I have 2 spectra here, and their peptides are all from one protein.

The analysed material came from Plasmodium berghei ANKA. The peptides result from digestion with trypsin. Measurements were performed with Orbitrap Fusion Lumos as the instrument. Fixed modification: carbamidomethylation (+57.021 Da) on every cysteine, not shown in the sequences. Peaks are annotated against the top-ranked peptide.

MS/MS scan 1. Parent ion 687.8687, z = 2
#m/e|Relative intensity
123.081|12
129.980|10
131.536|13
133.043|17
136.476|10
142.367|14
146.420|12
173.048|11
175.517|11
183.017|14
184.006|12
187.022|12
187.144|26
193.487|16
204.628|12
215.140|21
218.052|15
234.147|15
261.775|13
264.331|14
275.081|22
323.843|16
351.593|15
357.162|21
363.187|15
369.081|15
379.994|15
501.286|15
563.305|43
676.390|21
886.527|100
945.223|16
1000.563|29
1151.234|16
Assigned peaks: 234.147 = y2 +SK | 363.187 = y3 +E | 563.305 = y5 +SL | 676.390 = y6 +I | 886.527 = y8 +PI | 1000.563 = y9 +N | 215.140 = b2 +IT | 357.162 = b3-H2O | 187.144 = a2 | 275.081 = internal CN | 133.043 = imm. C(cam)
Call: ITCNPIISLESK
ID confidence: 0.99

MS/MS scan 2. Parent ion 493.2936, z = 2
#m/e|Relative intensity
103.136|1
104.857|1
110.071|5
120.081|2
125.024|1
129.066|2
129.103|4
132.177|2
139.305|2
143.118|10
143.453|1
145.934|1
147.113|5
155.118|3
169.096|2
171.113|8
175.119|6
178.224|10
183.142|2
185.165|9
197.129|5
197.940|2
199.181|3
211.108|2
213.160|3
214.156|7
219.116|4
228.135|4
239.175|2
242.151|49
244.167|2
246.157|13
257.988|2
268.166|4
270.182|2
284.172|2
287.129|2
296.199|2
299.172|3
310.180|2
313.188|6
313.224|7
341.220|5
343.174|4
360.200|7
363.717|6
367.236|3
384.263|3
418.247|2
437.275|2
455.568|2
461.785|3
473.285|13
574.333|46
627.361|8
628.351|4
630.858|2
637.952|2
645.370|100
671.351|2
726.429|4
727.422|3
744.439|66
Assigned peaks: 175.119 = y1 +R | 246.157 = y2 +A | 360.200 = y3 +N | 473.285 = y4 +L | 574.333 = y5 +T | 645.370 = y6 +A | 744.439 = y7 +V | 129.066 = b2 +AG | 242.151 = b3 +I | 341.220 = b4 +V | 343.174 = y3-NH3 | 627.361 = y6-H2O | 726.429 = y7-H2O | 363.717 = y7-H2O++ | 214.156 = a3 | 313.224 = a4 | 143.118 = internal GI-CO | 171.113 = internal GI | 185.165 = internal IV-CO | 213.160 = internal IV | 228.135 = internal LN | 270.182 = internal GIV | 299.172 = internal LNA
Call: AGIVATLNAR
ID confidence: 0.99

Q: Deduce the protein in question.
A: DNA replication licensing factor MCM4 (PBANKA_1415600, A0A509AQA8).

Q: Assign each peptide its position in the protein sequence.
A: AGIVATLNAR (656-665), ITCNPIISLESK (776-787).

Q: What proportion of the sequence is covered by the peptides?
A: Covered residues: 22/944 (2%).